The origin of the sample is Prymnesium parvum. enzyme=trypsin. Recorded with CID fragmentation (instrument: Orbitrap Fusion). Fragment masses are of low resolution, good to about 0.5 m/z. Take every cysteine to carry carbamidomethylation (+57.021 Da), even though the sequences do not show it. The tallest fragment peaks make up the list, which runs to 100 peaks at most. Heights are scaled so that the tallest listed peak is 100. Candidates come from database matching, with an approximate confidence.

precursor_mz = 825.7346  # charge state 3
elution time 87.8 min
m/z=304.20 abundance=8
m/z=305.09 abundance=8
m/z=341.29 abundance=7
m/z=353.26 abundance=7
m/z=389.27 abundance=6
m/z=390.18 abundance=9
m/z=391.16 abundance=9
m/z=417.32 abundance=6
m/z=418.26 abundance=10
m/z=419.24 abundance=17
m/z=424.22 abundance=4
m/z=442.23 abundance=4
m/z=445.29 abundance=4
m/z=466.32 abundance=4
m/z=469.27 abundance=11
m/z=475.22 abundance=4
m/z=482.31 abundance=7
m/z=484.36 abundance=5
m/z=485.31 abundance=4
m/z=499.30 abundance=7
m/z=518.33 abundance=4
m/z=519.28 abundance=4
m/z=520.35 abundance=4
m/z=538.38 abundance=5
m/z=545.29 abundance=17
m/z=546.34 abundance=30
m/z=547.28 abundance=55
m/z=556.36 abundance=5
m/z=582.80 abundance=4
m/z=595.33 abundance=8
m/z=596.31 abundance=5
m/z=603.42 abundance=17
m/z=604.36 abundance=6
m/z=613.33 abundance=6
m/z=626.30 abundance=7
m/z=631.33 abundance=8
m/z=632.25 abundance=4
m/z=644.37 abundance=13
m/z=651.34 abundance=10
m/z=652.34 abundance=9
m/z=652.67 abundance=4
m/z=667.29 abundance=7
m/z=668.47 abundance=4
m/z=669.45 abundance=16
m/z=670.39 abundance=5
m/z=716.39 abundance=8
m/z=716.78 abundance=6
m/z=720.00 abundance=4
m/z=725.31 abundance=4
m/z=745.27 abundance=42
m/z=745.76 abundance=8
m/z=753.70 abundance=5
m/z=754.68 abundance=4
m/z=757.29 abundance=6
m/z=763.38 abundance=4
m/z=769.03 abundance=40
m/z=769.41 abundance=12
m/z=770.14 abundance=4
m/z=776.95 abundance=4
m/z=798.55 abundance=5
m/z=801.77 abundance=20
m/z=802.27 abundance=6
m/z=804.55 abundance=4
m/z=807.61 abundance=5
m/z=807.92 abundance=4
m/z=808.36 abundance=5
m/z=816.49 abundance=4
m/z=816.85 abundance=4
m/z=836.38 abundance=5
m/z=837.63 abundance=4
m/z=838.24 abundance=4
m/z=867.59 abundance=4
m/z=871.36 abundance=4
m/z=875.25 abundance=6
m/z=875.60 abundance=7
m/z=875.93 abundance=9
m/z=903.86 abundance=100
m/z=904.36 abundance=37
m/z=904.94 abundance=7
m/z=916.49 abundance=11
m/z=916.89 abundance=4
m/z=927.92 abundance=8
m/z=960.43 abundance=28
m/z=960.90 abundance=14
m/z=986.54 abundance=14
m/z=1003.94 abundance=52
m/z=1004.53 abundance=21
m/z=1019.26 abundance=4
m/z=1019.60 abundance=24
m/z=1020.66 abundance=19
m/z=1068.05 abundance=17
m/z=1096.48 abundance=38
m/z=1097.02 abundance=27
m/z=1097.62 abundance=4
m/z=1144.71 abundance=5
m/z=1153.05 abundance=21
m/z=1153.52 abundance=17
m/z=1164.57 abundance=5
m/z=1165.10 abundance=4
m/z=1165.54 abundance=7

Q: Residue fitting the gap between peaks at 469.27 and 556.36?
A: Delta = 87.09; match: serine (S) (residue mass 87.03).

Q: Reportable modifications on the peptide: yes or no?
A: Negative.

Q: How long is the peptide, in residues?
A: Its length is 23 residues.

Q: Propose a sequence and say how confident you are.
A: AVLGQSLGFIPVEHCAESSQSMK, probability 99%

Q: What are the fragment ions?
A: 667.29 y6+; 1164.57 y10+; 745.27 y13++; 801.77 y14++; 903.86 y16++; 960.43 y17++; 1003.94 y18++; 1068.05 y19++; 1096.48 y20++; 1153.05 y21++; 769.03 y21+++; 341.29 b4+; 469.27 b5+; 556.36 b6+; 669.45 b7+; 986.54 b10+; 651.34 b7-H2O+; 670.39 b7+ M+1

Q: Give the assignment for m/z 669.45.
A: m/z 669.45 is assigned as b7+, that is, the first 7 residues (AVLGQSL), charge 1+.

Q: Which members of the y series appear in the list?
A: y6, y10, y13, y14, y16, y17, y18, y19, y20 and y21.

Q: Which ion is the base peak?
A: The ion observed at m/z 903.86 is y16++. It represents the last 16 residues (GFIPVEHCAESSQSMK), charge 2+.